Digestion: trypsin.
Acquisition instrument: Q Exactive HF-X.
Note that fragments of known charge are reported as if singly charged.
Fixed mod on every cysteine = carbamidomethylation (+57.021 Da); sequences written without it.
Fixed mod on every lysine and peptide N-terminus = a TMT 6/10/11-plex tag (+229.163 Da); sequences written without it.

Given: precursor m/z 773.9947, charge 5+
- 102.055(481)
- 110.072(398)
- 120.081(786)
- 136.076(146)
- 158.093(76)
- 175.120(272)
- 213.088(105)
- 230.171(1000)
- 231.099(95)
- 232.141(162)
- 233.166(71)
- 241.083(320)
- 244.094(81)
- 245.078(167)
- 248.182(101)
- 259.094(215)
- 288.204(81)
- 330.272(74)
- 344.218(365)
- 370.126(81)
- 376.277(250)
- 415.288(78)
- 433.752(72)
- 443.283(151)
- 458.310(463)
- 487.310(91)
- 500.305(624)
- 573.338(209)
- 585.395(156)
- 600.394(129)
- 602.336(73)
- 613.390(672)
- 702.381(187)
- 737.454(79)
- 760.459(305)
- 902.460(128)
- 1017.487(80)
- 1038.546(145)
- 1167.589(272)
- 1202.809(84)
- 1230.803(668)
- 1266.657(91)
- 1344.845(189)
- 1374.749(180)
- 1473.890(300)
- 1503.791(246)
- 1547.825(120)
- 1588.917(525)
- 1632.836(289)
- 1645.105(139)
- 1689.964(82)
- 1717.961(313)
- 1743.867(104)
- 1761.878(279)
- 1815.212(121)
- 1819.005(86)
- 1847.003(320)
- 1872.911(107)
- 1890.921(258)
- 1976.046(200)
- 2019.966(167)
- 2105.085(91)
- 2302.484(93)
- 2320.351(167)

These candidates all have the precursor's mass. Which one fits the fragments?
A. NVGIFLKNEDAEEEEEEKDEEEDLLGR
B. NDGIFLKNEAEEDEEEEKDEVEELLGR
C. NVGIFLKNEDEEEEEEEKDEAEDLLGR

NVGIFLKNEDEEEEEEEKDEAEDLLGR, choice C. Match counts for b and y ions: 16 for A, 6 for B and 27 for C.

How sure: 0.99
Fragment annotation: 102.055 -> imm. E, 120.081 -> imm. F, 158.093 -> y1-NH3+, 175.120 -> y1+, 230.171 -> intact tag, 231.099 -> int(EE-CO), 232.141 -> y2+, 241.083 -> int(EE-H2O), 244.094 -> int(NE), 245.078 -> int(ED), 259.094 -> int(EE), 344.218 -> b1+, 415.288 -> a2+, 443.283 -> b2+, 458.310 -> y4+, 487.310 -> int(EK), 500.305 -> b3+, 573.338 -> y5+, 585.395 -> a4+, 602.336 -> int(EKD), 613.390 -> b4+, 702.381 -> y6+, 737.454 -> b9++, 760.459 -> b5+, 902.460 -> y8+, 1017.487 -> y9+, 1202.809 -> a7+, 1230.803 -> b7+, 1344.845 -> b8+, 1374.749 -> y10+, 1473.890 -> b9+, 1503.791 -> y11+, 1588.917 -> b10+, 1632.836 -> y12+, 1689.964 -> a11+, 1717.961 -> b11+, 1743.867 -> y13-H2O+, 1761.878 -> y13+, 1819.005 -> a12+, 1847.003 -> b12+, 1872.911 -> y14-H2O+, 1890.921 -> y14+, 1976.046 -> b13+, 2019.966 -> y15+, 2105.085 -> b14+